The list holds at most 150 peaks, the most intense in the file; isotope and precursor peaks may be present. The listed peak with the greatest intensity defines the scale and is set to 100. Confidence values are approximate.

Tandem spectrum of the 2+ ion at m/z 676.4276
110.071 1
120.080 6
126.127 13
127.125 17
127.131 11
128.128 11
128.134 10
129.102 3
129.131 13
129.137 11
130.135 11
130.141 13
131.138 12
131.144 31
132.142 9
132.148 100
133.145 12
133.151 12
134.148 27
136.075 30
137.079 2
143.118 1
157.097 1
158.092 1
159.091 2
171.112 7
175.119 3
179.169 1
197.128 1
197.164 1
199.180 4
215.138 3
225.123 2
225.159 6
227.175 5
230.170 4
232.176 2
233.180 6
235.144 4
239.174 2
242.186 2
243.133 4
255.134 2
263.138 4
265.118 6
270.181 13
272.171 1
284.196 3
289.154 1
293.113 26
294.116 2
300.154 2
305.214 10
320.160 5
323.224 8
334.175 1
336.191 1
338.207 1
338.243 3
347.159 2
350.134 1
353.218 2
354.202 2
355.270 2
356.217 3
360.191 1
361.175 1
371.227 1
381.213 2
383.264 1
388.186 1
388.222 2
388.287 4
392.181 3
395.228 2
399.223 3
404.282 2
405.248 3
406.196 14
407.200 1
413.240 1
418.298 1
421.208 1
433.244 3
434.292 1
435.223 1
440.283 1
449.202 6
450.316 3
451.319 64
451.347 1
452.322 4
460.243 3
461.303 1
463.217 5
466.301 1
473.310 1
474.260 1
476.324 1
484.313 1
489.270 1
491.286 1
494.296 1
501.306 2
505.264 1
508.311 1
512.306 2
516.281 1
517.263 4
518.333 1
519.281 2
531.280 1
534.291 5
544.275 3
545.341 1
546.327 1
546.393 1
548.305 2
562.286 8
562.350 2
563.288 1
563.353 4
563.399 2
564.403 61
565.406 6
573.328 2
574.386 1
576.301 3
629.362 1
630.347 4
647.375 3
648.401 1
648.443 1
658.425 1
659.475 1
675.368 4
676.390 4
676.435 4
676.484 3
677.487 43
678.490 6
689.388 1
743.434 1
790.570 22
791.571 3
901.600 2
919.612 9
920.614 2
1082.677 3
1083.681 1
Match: LGVYELLLK[TMTpro] - very strong
Explained intensity: 75%; Cleavages seen: 6 of 8; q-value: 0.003; Precursor neutral mass: 1350.841 Da
Fragment matches: 126.127 [tag reporter] | 127.125 [tag reporter] | 127.131 [tag reporter] | 128.128 [tag reporter] | 128.134 [tag reporter] | 129.102 [internal GV-CO] | 129.131 [tag reporter] | 129.137 [tag reporter] | 130.135 [tag reporter] | 130.141 [tag reporter] | 131.138 [tag reporter] | 131.144 [tag reporter] | 132.142 [tag reporter] | 132.148 [tag reporter] | 133.145 [tag reporter] | 133.151 [tag reporter] | 134.148 [tag reporter] | 136.075 [Y immonium] | 137.079 [Y immonium isotope] | 143.118 [a2] | 157.097 [internal GV] | 171.112 [b2] | 199.180 [internal LL-CO] | 215.138 [internal EL-CO] | 225.123 [internal EL-H2O] | 227.175 [internal LL] | 235.144 [internal VY-CO] | 242.186 [a3] | 243.133 [internal EL] | 263.138 [internal VY] | 265.118 [internal YE-CO] | 270.181 [b3] | 293.113 [internal YE] | 294.116 [internal YE isotope] | 305.214 [whole tag] | 320.160 [internal GVY] | 338.207 [internal ELL-H2O] | 356.217 [internal ELL] | 388.186 [internal YEL-H2O] | 392.181 [internal VYE] | 405.248 [a4] | 406.196 [internal YEL] | 407.200 [internal YEL isotope] | 433.244 [b4] | 434.292 [y1-NH3] | 449.202 [internal GVYE] | 451.319 [y1] | 452.322 [y1 isotope] | 505.264 [internal VYEL] | 519.281 [internal YELL] | 534.291 [a5] | 544.275 [b5-H2O] | 546.393 [y2-H2O] | 562.286 [b5] | 563.288 [b5 isotope] | 564.403 [y2] | 565.406 [y2 isotope] | 659.475 [y3-H2O] | 790.570 [y4] | 791.571 [y4 isotope] | 901.600 [y5-H2O] | 919.612 [y5] | 920.614 [y5 isotope] | 1082.677 [y6] | 1083.681 [y6 isotope]

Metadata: Biological source: Homo sapiens. Proteins were digested with trypsin. How were the spectra acquired? On Orbitrap Exploris 480, using HCD.